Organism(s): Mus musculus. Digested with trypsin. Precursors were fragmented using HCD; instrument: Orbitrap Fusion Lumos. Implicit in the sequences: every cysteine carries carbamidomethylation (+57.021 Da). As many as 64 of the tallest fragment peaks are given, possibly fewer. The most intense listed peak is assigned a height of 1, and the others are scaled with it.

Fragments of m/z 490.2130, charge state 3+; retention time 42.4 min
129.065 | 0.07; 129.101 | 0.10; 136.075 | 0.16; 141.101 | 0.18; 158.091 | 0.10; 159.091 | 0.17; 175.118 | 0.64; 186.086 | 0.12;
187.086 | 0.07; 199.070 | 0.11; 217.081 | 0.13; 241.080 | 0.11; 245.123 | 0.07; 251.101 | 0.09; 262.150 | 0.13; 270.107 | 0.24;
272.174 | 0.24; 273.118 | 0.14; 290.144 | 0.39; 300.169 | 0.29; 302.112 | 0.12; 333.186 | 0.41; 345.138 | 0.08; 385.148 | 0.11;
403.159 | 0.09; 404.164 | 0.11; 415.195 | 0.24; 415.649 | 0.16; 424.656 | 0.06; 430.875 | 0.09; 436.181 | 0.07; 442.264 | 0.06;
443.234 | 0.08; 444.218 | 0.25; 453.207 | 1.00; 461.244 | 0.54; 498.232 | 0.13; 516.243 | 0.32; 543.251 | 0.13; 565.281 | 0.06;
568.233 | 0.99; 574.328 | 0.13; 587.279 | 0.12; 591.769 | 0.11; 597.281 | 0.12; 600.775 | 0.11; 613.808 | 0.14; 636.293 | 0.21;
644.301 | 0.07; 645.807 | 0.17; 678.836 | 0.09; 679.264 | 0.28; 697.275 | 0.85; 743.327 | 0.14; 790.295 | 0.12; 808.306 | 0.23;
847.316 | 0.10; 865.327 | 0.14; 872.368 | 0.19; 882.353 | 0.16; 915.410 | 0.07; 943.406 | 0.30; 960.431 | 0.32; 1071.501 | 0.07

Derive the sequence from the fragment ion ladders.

The precursor's neutral mass is 1467.617 Da, given m/z 490.2130 and charge 3+.

We read the y series from the C-terminus, starting from water plus a proton (19.018):
y1 175.118: +156.100 = R
y2 290.144: +115.026 = D
y3 453.207: +163.063 = Y
y4 568.233: +115.026 = D
y5 697.275: +129.042 = E
y7 882.353: +185.078 = a gap that fits A + N, or G + Q (order open)
The gap from the last y ion to the whole peptide (MH+) is 586.27, which corresponds to unidentified residues

Take a proton (1.007) as the start and read the b series from the N-terminus:
b2 300.169: +299.162 = a gap that fits L/I + W (order open)
b3 415.195: +115.026 = D
b4 516.243: +101.048 = T
b5 587.279: +71.036 = A
b6 644.301: +57.022 = G

b 644.301 plus y 697.275 differs from the neutral mass plus two protons by 128.06 = Q

Together the steps give <gap 299.162>DTAGQEDYDR, with each open stretch written as its mass.

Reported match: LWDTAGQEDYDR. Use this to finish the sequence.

299.162 = LW (calculated 299.163)
Peptide mass: 1467.627 Da (calculated).

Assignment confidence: 99%
Ions assigned: internal-AG = 129.065; imm(Y) = 136.075; y1-NH3 = 158.091; imm(W) = 159.091; y1 = 175.118; internal-GQ = 186.086; internal-DT-H2O = 199.070; internal-DT = 217.081; a2 = 272.174; y2-NH3 = 273.118; y2 = 290.144; b2 = 300.169; internal-WD = 302.112; internal-DTAG = 345.138; internal-WDT-H2O = 385.148; internal-WDT = 403.159; y6-H2O(2+) = 404.164; b3 = 415.195; y3-NH3 = 436.181; y3 = 453.207; b4-H2O = 498.232; b4 = 516.243; y4 = 568.233; b5 = 587.279; b6 = 644.301; y5-H2O = 679.264; y5 = 697.275; y6-NH3 = 808.306; y7-NH3 = 865.327; y7 = 882.353